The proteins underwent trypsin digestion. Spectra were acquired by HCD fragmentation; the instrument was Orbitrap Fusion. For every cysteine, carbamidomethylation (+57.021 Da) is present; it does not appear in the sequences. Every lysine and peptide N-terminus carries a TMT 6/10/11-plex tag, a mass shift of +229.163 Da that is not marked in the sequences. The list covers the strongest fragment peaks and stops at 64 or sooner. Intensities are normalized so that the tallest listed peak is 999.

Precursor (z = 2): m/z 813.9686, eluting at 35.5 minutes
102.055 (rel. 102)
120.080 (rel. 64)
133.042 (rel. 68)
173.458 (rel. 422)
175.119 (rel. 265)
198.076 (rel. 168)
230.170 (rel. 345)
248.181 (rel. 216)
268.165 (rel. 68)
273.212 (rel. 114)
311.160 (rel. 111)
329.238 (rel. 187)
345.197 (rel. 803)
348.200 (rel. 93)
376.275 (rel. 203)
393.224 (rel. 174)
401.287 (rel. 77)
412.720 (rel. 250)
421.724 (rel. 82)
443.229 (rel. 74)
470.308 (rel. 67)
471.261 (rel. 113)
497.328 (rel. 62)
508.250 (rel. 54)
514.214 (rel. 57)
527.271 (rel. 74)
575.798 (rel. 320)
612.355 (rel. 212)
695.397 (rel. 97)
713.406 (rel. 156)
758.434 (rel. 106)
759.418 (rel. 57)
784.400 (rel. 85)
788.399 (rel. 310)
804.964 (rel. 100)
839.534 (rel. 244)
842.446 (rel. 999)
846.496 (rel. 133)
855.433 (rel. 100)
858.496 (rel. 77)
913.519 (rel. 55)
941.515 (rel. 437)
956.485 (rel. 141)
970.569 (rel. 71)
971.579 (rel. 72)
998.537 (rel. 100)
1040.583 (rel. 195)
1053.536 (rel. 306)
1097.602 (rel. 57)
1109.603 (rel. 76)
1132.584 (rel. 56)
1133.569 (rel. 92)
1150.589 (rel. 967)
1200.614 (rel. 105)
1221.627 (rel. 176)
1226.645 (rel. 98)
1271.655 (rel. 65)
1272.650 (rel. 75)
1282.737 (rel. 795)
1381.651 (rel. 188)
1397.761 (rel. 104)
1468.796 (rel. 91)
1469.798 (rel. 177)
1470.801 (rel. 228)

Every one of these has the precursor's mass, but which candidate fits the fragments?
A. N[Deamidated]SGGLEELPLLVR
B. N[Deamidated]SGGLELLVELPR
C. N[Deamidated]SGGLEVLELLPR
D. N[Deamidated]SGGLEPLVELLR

D
b and y ion matches: 5 for A, 5 for B, 5 for C and 9 for D.

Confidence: 99%
Fragment assignments: [(175.119, "y1"), (401.287, "y3"), (839.534, "y7"), (1282.737, "y12"), (345.197, "b1"), (788.399, "b6"), (998.537, "b8"), (1097.602, "b9"), (1226.645, "b10"), (804.964, "precursor-H2O++"), (102.055, "immonium E"), (230.170, "tag ion")]